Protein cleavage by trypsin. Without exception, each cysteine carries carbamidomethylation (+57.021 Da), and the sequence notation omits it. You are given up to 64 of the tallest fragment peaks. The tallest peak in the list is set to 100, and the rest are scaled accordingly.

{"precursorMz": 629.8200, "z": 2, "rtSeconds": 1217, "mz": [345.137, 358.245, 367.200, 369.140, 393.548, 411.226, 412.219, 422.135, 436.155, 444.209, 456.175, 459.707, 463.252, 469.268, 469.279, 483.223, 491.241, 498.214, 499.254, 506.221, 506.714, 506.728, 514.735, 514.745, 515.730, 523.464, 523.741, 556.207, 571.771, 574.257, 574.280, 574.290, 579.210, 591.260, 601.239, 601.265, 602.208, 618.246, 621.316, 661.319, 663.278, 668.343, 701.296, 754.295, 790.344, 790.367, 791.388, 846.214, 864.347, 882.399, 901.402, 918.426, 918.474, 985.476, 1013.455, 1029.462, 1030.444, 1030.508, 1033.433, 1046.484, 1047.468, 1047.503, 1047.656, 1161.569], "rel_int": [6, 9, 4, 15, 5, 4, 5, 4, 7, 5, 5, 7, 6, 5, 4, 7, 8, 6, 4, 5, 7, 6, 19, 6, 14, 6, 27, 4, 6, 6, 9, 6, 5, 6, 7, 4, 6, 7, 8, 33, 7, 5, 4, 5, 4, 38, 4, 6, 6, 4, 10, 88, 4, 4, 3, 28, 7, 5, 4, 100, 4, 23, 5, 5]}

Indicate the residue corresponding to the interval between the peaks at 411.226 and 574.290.
That is a gap of 163.064, so it matches tyrosine (Y) (residue mass 163.063).

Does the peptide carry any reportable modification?
Modifications to report: none.

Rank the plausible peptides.
  VIQQESYTYK | near certain

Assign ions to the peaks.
[(411.226, "y3"), (469.279, "b4"), (499.254, "internal-IQQE"), (514.735, "y8-H2O 2+"), (523.741, "y8 2+"), (571.771, "y9-NH3 2+"), (574.290, "y4"), (621.316, "precursor-NH3 2+"), (661.319, "y5"), (790.367, "y6"), (901.402, "y7-NH3"), (918.426, "y7"), (1029.462, "y8-NH3"), (1046.484, "y8")]

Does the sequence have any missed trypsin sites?
Zero missed sites.